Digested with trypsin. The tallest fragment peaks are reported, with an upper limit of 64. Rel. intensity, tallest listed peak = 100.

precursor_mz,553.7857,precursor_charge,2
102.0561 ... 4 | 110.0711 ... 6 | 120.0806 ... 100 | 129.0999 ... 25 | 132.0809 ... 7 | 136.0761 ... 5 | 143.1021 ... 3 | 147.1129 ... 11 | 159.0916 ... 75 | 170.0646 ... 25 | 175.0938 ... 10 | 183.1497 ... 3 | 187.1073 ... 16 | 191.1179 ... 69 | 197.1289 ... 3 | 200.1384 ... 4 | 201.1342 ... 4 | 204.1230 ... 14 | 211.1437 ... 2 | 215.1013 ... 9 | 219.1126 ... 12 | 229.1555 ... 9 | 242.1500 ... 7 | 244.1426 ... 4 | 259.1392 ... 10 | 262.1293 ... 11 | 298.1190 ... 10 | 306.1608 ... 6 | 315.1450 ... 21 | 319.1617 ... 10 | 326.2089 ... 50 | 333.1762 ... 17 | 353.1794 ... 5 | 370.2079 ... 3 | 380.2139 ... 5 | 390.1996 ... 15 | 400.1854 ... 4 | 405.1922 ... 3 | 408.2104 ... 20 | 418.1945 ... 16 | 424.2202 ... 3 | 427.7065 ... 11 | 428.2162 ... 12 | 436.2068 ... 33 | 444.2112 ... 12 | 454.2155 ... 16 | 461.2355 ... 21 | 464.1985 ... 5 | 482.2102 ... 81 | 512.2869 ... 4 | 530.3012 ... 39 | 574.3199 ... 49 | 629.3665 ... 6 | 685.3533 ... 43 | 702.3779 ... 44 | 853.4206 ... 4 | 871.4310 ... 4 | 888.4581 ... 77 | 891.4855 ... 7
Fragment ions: 147.1129: y1 | 333.1762: y3 | 461.2355: y4 | 574.3199: y5 | 702.3779: y6 | 888.4581: y7 | 219.1126: b2 | 405.1922: b3 | 444.2112: y4-NH3 | 685.3533: y6-NH3 | 871.4310: y7-NH3 | 191.1179: a2 | 242.1500: int QI | 315.1450: int WQ | 370.2079: int QIQ | 428.2162: int IQAD | 120.0806: imm. F | 159.0916: imm. W
Best hit: AFWQIQADK [firm, 99%]
Modifications: none | Chemical formula: C52H75N13O14 | Error: +1.1 ppm | Matched intensity: 52% | Backbone bonds with an ion: 6 of 8 | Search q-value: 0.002 | Order taken from the database: A1-F2, A7-D8